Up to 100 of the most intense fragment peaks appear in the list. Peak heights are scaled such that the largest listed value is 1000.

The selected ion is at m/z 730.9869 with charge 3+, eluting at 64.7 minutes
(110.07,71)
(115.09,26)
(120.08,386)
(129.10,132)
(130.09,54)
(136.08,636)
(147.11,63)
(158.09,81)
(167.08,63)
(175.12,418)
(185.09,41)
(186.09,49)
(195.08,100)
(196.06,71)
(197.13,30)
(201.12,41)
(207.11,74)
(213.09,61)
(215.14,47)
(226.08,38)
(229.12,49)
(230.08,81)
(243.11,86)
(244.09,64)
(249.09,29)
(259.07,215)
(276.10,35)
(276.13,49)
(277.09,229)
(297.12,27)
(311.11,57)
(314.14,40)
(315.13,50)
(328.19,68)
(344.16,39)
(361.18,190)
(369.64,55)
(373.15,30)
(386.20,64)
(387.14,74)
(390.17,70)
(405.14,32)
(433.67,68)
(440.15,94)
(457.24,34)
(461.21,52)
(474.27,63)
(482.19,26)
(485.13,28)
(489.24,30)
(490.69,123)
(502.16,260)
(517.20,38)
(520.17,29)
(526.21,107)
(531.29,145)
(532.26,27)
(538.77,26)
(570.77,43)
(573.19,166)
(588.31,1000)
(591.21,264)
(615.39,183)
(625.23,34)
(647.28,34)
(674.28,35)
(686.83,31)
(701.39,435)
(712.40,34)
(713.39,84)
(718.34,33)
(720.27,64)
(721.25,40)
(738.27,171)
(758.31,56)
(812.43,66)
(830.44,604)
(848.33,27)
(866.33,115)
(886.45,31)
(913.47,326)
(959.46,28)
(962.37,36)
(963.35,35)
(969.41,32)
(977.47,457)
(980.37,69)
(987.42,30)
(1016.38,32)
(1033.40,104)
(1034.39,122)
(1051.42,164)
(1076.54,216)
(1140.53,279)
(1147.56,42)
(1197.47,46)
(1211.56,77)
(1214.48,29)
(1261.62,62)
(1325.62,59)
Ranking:
1. EM[Oxidation]QDAFQNAYM[Oxidation]ELGGLGER (99%)
Modifications: oxidation on M2 and oxidation on M11 | Chemical formula: C91H139N25O34S2 | Calculated monoisotopic mass: 2189.9358 Da | Matched intensity: 78% | Backbone bonds with an ion: 16 of 18 | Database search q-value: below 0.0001 | Neutral mass: 2189.939 Da | Residues whose order the peaks leave open: E1-M2, G17-E18
Peak labels: [(175.12, "y1"), (361.18, "y3"), (474.27, "y4"), (531.29, "y5"), (588.31, "y6"), (701.39, "y7"), (830.44, "y8"), (977.47, "y9"), (489.24, "y9++"), (1140.53, "y10"), (570.77, "y10++"), (1211.56, "y11"), (1325.62, "y12"), (277.09, "b2"), (405.14, "b3"), (520.17, "b4"), (591.21, "b5"), (738.27, "b6"), (866.33, "b7"), (980.37, "b8"), (1051.42, "b9"), (1214.48, "b10"), (158.09, "y1-NH3"), (344.16, "y3-NH3"), (457.24, "y4-NH3"), (812.43, "y8-H2O"), (913.47, "y9-CH4SO"), (959.46, "y9-H2O"), (1076.54, "y10-CH4SO"), (538.77, "y10-CH4SO++"), (1261.62, "y12-CH4SO"), (718.34, "y13-H2O++"), (213.09, "b2-CH4SO"), (259.07, "b2-H2O"), (387.14, "b3-H2O"), (502.16, "b4-H2O"), (573.19, "b5-H2O"), (674.28, "b6-CH4SO"), (720.27, "b6-H2O"), (721.25, "b6-NH3"), (848.33, "b7-H2O"), (962.37, "b8-H2O"), (963.35, "b8-NH3"), (987.42, "b9-CH4SO"), (1033.40, "b9-H2O"), (1034.39, "b9-NH3"), (249.09, "a2"), (186.09, "int. NA"), (243.11, "int. QN"), (244.09, "int. QD"), (276.10, "int. M[Oxidation]Q"), (276.13, "int. FQ"), (311.11, "int. YM[Oxidation]"), (315.13, "int. QDA"), (440.15, "int. YM[Oxidation]E"), (461.21, "int. AFQN"), (120.08, "immonium F"), (136.08, "immonium Y")]

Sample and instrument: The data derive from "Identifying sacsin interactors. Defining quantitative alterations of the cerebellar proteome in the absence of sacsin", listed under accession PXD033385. Species in the dataset: Homo sapiens and Mus musculus. The peptides come from proteins digested with trypsin. Spectra were acquired by HCD fragmentation.